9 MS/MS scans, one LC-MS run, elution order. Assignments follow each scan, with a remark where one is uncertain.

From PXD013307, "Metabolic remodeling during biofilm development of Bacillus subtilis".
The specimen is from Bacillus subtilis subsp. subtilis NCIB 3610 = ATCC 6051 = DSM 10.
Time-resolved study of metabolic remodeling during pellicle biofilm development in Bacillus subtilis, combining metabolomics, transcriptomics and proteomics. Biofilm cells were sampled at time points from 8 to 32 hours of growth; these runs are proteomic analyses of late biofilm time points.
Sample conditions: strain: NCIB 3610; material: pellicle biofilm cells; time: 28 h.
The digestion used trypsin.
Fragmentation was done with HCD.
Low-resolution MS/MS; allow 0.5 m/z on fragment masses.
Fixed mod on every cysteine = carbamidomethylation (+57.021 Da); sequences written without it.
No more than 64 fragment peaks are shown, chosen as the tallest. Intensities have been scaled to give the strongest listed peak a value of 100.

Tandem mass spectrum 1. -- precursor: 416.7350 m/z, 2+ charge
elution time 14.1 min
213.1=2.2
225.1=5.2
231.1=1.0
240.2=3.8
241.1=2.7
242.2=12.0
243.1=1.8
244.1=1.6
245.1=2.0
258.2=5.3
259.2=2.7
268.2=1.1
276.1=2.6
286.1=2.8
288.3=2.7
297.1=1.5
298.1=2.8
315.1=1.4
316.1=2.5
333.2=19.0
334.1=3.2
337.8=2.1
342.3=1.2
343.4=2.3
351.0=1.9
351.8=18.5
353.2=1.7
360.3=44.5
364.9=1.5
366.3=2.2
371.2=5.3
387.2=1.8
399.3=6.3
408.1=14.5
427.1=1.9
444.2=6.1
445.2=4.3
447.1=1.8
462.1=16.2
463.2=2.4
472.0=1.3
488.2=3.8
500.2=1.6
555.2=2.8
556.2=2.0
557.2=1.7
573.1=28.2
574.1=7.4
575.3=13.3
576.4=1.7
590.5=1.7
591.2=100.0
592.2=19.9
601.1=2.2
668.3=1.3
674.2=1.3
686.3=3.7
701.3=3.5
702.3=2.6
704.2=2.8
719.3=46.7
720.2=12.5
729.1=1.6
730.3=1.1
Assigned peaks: nothing assigned
ID: no reliable match

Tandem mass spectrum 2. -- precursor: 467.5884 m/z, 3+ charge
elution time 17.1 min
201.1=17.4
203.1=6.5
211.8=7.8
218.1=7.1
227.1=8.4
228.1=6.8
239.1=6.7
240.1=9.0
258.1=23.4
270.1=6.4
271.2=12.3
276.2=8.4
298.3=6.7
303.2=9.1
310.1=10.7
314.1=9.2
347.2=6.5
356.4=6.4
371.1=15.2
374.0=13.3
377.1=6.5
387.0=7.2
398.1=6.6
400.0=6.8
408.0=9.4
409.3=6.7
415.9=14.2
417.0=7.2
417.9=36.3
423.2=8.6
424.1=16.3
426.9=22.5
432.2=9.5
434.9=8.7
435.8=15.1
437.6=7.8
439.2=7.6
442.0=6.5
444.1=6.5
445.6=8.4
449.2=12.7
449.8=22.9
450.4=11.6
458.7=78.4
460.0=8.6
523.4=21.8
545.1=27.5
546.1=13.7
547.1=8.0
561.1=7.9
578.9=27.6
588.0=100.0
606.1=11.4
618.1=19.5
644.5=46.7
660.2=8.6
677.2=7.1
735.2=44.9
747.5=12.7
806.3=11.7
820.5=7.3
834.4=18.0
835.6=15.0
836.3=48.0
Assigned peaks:
ion	m/z
y2	303.2
y5 3+	240.1
y8 2+	523.4
y9 2+	588.0
y10 2+	644.5
b2	227.1
b3	356.4
y6 2+ or y10-H2O 3+	424.1
ID: IIEAQEEERKR (70%) or something unlisted (30%)

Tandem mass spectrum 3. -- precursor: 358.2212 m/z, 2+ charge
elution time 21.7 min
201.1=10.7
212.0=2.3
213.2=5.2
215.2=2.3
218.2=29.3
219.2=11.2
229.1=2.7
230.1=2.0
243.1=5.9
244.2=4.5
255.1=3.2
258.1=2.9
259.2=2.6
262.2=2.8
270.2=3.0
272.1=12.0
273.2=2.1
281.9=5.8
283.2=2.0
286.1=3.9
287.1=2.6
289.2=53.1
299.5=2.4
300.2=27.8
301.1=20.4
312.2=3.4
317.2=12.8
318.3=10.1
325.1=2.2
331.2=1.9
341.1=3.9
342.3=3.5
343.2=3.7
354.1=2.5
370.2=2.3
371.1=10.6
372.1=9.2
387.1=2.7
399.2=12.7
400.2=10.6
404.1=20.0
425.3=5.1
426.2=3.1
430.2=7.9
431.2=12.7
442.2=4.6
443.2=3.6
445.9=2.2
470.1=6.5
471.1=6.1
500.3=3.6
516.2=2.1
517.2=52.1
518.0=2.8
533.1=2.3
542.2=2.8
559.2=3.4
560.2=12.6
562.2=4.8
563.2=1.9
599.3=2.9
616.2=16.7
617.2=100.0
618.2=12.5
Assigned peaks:
ion	m/z
y2	218.2
y3	317.2
y4	430.2
y6	616.2
b3	286.1
b4	399.2
y2-NH3	201.1
a3	258.1
ID: VGELVAK (80%) or something unlisted (20%)

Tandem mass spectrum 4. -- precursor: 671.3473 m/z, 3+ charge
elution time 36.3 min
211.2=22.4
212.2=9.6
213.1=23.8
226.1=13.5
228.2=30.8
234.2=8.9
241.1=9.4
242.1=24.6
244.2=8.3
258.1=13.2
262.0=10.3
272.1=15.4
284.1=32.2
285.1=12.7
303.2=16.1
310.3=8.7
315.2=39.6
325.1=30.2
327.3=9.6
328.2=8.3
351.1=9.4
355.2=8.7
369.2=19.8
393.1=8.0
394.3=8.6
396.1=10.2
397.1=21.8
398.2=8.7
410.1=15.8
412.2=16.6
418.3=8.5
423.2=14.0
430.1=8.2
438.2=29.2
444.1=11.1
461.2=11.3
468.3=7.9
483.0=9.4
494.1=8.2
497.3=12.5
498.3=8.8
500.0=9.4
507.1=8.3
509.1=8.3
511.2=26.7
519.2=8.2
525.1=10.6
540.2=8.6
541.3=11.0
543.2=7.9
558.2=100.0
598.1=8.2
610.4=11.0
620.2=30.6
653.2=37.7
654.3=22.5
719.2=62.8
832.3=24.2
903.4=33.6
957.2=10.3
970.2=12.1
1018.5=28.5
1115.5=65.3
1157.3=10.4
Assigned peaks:
ion	m/z
y3	315.2
y5	511.2
y6	610.4
y9 2+	500.0
b3	272.1
b12 2+	620.2
y4-NH3	397.1
a3	244.2
ID: GDVFVSHGNTPQYVPVPAK (50%) or something unlisted (50%)

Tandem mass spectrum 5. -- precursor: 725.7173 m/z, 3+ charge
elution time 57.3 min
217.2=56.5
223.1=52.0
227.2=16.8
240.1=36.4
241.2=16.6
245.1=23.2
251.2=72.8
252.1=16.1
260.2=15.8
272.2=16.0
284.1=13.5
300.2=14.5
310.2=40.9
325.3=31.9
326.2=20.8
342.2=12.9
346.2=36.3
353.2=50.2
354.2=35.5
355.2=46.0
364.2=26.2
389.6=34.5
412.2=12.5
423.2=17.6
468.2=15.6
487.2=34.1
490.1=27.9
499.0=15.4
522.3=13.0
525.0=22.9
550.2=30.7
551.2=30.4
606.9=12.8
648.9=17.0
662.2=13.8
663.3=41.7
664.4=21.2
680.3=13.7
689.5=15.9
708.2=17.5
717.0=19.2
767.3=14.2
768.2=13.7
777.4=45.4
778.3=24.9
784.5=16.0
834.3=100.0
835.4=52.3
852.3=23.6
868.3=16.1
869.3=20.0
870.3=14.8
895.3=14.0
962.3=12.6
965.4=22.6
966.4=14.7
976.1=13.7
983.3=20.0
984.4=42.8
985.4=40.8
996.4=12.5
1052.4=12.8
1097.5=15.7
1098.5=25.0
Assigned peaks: nothing assigned
ID: unassigned

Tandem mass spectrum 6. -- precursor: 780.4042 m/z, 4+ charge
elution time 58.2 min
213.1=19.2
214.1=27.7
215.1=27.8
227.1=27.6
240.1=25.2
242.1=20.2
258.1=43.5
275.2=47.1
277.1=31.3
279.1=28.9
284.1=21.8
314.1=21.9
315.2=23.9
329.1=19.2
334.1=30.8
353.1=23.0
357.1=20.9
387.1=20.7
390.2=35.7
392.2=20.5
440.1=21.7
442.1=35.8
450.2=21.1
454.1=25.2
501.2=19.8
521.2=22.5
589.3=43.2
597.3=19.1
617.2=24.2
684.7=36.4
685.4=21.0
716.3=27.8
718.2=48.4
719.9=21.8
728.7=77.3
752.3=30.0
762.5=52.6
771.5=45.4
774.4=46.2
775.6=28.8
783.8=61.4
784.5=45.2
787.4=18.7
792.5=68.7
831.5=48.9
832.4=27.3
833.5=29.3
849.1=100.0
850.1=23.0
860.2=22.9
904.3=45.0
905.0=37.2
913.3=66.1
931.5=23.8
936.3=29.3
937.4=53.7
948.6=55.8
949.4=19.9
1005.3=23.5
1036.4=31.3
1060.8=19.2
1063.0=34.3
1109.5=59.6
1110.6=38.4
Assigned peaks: nothing assigned
ID: no reliable match

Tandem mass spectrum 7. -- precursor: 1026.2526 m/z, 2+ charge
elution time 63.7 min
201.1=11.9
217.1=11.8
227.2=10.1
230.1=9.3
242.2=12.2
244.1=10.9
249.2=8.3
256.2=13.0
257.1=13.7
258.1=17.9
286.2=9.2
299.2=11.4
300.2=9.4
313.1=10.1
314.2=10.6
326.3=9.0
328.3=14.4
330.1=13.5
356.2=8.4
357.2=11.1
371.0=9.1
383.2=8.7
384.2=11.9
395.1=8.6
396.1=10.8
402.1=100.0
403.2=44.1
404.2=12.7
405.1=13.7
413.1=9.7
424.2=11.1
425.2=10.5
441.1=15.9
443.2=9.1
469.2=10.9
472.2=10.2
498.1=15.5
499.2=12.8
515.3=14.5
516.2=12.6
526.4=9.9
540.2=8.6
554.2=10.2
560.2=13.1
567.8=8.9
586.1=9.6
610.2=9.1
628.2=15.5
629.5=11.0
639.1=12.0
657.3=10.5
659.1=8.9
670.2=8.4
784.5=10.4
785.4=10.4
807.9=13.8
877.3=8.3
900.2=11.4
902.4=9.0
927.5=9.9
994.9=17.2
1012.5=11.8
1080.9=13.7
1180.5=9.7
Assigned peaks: nothing assigned
ID: none found

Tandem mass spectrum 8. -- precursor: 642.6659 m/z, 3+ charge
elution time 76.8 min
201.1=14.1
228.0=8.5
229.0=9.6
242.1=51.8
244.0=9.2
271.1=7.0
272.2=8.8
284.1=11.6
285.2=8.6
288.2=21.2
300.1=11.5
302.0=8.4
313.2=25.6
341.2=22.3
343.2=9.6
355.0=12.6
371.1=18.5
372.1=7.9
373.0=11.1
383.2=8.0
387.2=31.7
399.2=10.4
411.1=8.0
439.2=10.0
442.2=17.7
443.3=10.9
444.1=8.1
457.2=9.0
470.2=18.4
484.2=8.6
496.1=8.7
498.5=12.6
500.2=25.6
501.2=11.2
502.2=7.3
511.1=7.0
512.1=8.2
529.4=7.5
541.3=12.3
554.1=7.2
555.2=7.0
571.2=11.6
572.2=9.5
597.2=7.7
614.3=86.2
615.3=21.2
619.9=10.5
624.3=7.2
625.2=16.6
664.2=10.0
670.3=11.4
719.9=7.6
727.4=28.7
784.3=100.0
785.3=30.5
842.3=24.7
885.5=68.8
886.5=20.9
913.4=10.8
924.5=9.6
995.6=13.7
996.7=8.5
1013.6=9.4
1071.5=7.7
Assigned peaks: nothing assigned
ID: none found

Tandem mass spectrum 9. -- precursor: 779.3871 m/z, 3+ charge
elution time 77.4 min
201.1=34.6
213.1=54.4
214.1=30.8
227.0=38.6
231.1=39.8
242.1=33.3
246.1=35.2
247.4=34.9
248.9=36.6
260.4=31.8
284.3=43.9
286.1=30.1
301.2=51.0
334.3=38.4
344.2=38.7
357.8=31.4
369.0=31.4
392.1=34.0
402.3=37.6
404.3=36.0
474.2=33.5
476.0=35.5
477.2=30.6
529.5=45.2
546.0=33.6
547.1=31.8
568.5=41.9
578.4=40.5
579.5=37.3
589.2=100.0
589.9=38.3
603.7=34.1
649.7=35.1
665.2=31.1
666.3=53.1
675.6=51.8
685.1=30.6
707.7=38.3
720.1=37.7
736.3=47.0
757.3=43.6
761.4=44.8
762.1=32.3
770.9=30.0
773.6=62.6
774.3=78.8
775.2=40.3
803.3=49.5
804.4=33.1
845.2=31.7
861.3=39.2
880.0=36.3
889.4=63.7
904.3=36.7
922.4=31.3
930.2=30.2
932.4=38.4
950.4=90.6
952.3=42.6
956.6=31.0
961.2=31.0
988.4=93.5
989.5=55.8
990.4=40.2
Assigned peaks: nothing assigned
ID: none found